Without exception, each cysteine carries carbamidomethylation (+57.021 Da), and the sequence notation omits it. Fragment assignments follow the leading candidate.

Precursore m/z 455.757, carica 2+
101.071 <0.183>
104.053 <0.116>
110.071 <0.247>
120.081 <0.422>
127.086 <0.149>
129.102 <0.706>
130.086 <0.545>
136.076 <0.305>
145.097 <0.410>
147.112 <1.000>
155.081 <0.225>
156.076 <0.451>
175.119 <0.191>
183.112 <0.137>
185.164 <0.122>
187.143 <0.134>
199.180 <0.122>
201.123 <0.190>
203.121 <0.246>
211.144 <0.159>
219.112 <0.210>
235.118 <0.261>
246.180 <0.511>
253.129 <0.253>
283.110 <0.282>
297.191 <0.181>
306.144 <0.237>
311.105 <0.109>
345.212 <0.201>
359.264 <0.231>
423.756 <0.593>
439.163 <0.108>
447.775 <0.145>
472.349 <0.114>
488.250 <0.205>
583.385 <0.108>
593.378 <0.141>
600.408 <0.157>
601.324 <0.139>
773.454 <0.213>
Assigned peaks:
- 147.112: y1
- 246.180: y2
- 359.264: y3
- 472.349: y4
- 600.408: y5
- 311.105: b2
- 439.163: b3
- 129.102: y1-H2O
- 130.086: y1-NH3
- 583.385: y5-NH3
- 488.250: b4-CH4SO
- 283.110: a2
- 423.756: p-CH4SO++
- 101.071: imm Q
- 104.053: imm M
- 136.076: imm Y
ID: M[Oxidation]YQIIVK [0.99]
Formula: C42H71N9O11S; Monoisotopic mass: 909.4994 Da; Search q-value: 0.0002; Stretches of unproven order: M1-Y2

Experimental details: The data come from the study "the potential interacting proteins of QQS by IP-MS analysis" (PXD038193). organism=Arabidopsis thaliana. Recorded for this sample: material: anthers; time: flower stage 12-15; genotype: wild type; extract: anti-FLAG immunoprecipitation. Protein cleavage by trypsin. The instrument was LTQ, and the fragmentation method was HCD.